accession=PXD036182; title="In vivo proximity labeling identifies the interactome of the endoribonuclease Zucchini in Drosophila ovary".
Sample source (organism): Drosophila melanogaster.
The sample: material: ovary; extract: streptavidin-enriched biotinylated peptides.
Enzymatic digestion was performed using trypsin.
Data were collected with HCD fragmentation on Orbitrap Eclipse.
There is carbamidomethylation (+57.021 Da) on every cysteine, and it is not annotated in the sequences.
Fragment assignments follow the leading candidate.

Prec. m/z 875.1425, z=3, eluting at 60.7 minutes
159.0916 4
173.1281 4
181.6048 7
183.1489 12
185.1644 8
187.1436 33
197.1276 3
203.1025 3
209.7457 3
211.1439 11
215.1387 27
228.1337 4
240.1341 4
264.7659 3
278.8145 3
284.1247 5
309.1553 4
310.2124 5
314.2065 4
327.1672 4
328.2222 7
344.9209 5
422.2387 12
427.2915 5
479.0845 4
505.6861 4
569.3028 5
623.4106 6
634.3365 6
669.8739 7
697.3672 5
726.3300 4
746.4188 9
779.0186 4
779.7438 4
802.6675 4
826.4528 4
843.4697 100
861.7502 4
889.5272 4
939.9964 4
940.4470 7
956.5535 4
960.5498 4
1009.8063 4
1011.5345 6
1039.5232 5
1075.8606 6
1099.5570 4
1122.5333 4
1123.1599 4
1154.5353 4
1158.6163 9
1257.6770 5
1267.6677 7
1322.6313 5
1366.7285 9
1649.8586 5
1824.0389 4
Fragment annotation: {"183.1489": "internal-LP-28", "187.1436": "a(2)", "197.1276": "b(2)-18", "211.1439": "internal-LP", "215.1387": "b(2)", "228.1337": "internal-QV", "309.1553": "internal-PPN", "310.2124": "b(3)-18", "314.2065": "internal-IVT", "328.2222": "b(3)", "422.2387": "y(3)", "427.2915": "b(4)", "569.3028": "internal-PPNLF", "623.4106": "b(6)-18", "634.3365": "b(11)^2", "669.8739": "y(12)-18^2", "697.3672": "internal-PPNLFQ", "746.4188": "y(6)", "843.4697": "y(7)", "956.5535": "y(8)", "1158.6163": "y(10)", "1257.6770": "y(11)", "1267.6677": "b(11)", "1366.7285": "b(12)", "1649.8586": "b(15)-18"}
Proposed peptide: TIIVTIVHDM(ox)QVVDSLPPNLFQK, 0.90
Molecular formula: C119H195N29O35S
Error: -1.3 ppm
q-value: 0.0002
Neutral mass: 2622.406 Da
Residues whose order the peaks leave open: T1-I2, T5-Q11, D14-S15, P18-L20, F21-K23